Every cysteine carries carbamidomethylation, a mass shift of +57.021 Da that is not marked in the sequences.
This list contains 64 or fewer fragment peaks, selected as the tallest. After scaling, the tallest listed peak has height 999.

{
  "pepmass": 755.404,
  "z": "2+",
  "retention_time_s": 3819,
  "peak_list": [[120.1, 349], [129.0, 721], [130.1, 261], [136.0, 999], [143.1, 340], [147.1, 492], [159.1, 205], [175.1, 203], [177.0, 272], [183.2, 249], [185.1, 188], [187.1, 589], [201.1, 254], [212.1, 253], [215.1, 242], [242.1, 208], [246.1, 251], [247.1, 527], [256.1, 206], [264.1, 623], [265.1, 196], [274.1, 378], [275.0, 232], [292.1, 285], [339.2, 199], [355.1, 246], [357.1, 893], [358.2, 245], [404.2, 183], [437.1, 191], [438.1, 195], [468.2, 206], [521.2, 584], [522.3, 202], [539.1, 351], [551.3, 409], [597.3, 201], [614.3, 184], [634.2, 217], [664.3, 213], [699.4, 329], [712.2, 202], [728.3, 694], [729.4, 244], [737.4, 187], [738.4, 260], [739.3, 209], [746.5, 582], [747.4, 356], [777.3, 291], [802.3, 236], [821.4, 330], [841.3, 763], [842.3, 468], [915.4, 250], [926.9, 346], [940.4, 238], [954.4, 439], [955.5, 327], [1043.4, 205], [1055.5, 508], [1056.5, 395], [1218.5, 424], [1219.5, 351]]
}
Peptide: QYYTLLNQEPLK (prob. 99%)
Modifications: none; Chemical formula: C70H108N16O21; Calculated mass: 1508.7875 Da; Intensity explained: 53%; Cleavages seen: 8 of 11; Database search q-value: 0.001; Species: Exaiptasia diaphana; Residues the ladder does not order: Q1-Y2, Q8-E9, P10-L11
Labelled peaks: 136.0 (imm Y); 357.1 (y3); 841.3 (y7); 129.0 (y1-H2O); 728.3 (y6); 264.1 (a2); 746.5 (precursor-H2O^2+); 1055.5 (y9); 147.1 (y1); 842.3 (y7 M+1); 954.4 (y8); 1218.5 (y10); 1056.5 (y9 M+1); 274.1 (b2-H2O); 1219.5 (y10 M+1); 539.1 (b4-NH3); 955.5 (y8 M+1); 292.1 (b2); 358.2 (y3 M+1); 729.4 (y6 M+1); 242.1 (y2-H2O); 468.2 (y4-H2O); 597.3 (y5-NH3); 339.2 (y3-H2O); 438.1 (b3-NH3); 437.1 (b3-H2O); 614.3 (y5)

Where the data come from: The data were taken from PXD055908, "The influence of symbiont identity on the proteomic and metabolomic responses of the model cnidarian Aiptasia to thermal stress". Species sampled: Exaiptasia diaphana. Sample details: material: host tissue fraction (symbionts removed). Digestion was done with trypsin. Acquisition: HCD on Orbitrap Fusion Lumos. Low-resolution MS/MS; allow 0.5 m/z on fragment masses.